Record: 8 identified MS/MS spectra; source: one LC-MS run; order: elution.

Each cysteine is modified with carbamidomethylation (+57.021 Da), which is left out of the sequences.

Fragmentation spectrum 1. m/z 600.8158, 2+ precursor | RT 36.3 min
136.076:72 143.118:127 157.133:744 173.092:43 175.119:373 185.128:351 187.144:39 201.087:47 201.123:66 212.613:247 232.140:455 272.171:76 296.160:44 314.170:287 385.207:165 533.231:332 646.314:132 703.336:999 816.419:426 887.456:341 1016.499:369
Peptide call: AIEALGLGEN(deam)GR
Reliability: 99%
Other candidates: none found
Order taken from the database: A1-I2, G8-N10
Fragment matches:
175.119,y1 +R
232.140,y2 +G
533.231,y5 +GEN(deam)
646.314,y6 +L
703.336,y7 +G
816.419,y8 +L
887.456,y9 +A
1016.499,y10 +E
185.128,b2 +AI
314.170,b3 +E
385.207,b4 +A
296.160,b3-H2O
157.133,a2
173.092,EA-CO internal
201.087,EA internal

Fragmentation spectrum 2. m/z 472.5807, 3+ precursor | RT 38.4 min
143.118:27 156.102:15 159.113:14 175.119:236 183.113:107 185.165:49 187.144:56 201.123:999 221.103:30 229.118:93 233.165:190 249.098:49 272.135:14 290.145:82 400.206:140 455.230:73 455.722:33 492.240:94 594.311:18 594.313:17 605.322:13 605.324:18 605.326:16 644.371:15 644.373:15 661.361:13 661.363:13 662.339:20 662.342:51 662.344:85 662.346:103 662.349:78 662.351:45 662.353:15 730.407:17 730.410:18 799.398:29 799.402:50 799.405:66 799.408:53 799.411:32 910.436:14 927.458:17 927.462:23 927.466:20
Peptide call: DLFIQHGLTTN(deam)R
Reliability: 99%
Other candidates: none found
Order taken from the database: D1-L2, F3-I4
Fragment matches:
175.119,y1 +R
290.145,y2 +N(deam)
492.240,y4 +TT
605.326,y5 +L
662.346,y6 +G
799.405,y7 +H
400.206,y7++
927.466,y8 +Q
594.313,y10++ +FI
229.118,b2 +DL
272.135,y2-H2O
910.436,y8-NH3
455.230,y8-H2O++
455.722,y8-NH3++
201.123,a2

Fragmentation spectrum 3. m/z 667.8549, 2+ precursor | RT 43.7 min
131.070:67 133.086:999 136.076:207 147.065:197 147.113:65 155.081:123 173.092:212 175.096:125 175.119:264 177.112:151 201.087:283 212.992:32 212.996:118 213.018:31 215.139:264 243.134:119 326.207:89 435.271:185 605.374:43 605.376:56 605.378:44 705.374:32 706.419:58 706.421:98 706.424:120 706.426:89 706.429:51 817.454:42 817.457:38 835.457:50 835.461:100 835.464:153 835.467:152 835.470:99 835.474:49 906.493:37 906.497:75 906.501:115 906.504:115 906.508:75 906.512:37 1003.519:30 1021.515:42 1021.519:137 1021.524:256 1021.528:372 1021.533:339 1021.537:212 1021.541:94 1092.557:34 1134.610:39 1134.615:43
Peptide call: Q(deam)AIDAETGIFLR
Reliability: 90%
Other candidates: none found
Order taken from the database: Q1-A2, G8-I9, F10-L11
Fragment matches:
175.119,y1 +R
435.271,y3 +FL
605.378,y5 +GI
706.424,y6 +T
835.467,y7 +E
906.504,y8 +A
1021.533,y9 +D
1134.615,y10 +I
201.087,b2 +Q(deam)A
817.457,y7-H2O
1003.519,y9-H2O
173.092,a2

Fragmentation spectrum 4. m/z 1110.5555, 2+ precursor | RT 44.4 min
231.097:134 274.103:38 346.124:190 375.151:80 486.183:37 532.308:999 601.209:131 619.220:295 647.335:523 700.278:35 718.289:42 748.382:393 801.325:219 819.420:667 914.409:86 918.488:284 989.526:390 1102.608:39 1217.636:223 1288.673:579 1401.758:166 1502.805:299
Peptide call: SGETEDVTIADLAVATN(deam)SGQIK
Reliability: 95%
Other candidates: none found
Order taken from the database: S1-E3, E5-D6, S18-K22
Fragment matches:
532.308,y5
647.335,y6 +N(deam)
748.382,y7 +T
819.420,y8 +A
918.488,y9 +V
989.526,y10 +A
1102.608,y11 +L
1217.636,y12 +D
1288.673,y13 +A
1401.758,y14 +I
1502.805,y15 +T
274.103,b3 +SGE
375.151,b4 +T
619.220,b6 +ED
718.289,b7 +V
486.183,b5-H2O
601.209,b6-H2O
700.278,b7-H2O
801.325,b8-H2O
914.409,b9-H2O
231.097,ET internal
346.124,TED internal

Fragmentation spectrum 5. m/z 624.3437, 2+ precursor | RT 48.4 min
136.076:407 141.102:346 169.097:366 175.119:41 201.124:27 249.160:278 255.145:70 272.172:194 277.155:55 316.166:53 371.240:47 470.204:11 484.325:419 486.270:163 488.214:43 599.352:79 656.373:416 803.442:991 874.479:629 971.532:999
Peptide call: IYPAFGN(deam)LVPR
Reliability: 99%
Other candidates: none found
Order taken from the database: I1-Y2
Fragment matches:
175.119,y1 +R
272.172,y2 +P
371.240,y3 +V
484.325,y4 +L
599.352,y5 +N(deam)
656.373,y6 +G
803.442,y7 +F
874.479,y8 +A
971.532,y9 +P
486.270,y9++
277.155,b2 +IY
255.145,y2-NH3
249.160,a2
141.102,PA-CO internal
169.097,PA internal
316.166,PAF internal
488.214,PAFGN(deam) internal
136.076,imm Y

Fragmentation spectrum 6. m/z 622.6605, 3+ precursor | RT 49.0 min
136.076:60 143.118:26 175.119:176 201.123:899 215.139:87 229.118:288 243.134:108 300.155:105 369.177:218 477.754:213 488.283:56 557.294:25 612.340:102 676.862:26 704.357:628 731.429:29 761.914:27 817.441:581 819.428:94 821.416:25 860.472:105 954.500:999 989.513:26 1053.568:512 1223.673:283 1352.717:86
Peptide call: VEDGIEGLVHISELAQ(deam)R
Reliability: 95%
Other candidates: none found
Order taken from the database: V1-E2, G4-I5, G7-L8, S12-E13, L14-Q16
Fragment matches:
175.119,y1 +R
488.283,y4 +LAQ(deam)
704.357,y6 +SE
817.441,y7 +I
954.500,y8 +H
477.754,y8++
1053.568,y9 +V
1223.673,y11 +GL
612.340,y11++
1352.717,y12 +E
676.862,y12++
761.914,y14++ +GI
819.428,y15++ +D
229.118,b2 +VE
201.123,a2
215.139,IE-CO internal
243.134,IE internal
300.155,GIE internal

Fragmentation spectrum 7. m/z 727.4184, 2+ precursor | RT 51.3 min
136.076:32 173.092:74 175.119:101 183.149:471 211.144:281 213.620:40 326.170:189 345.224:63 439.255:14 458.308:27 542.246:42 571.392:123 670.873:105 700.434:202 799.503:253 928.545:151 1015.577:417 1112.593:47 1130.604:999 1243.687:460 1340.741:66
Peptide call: LPIN(deam)SEVEILGIR
Reliability: 99%
Other candidates: none found
Order taken from the database: G11-I12
Fragment matches:
175.119,y1 +R
345.224,y3 +GI
458.308,y4 +L
571.392,y5 +I
700.434,y6 +E
799.503,y7 +V
928.545,y8 +E
1015.577,y9 +S
1130.604,y10 +N(deam)
1243.687,y11 +I
1340.741,y12 +P
670.873,y12++
211.144,b2 +LP
439.255,b4 +IN(deam)
1112.593,y10-H2O
183.149,a2
326.170,PIN(deam) internal
542.246,PIN(deam)SE internal

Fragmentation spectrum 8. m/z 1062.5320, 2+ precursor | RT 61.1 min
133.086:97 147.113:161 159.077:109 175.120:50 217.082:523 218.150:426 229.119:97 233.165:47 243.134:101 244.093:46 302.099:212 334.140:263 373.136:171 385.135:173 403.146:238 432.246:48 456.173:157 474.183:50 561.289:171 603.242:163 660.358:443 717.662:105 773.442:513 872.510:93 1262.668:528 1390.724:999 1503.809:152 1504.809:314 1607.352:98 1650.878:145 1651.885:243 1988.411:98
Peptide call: TDADAFLGAFQDVLVEN(deam)VAK
Reliability: 95%
Other candidates: none found
Order taken from the database: T1-D2, A3-D4, G8-A9, F10-D12, N17-V18
Fragment matches:
147.113,y1 +K
218.150,y2 +A
432.246,y4 +N(deam)V
561.289,y5 +E
660.358,y6 +V
773.442,y7 +L
872.510,y8 +V
1262.668,y11 +FQD
1390.724,y13 +GA
1503.809,y14 +L
1650.878,y15 +F
217.082,b2 +TD
403.146,b4 +AD
474.183,b5 +A
385.135,b4-H2O
456.173,b5-H2O
603.242,b6-H2O
229.119,VE internal
244.093,QD internal
302.099,DAD internal
334.140,DAF internal
373.136,DADA internal
1651.885,y15 isotope

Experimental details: The digest was prepared with trypsin. Measurements were performed with Q Exactive HF as the instrument.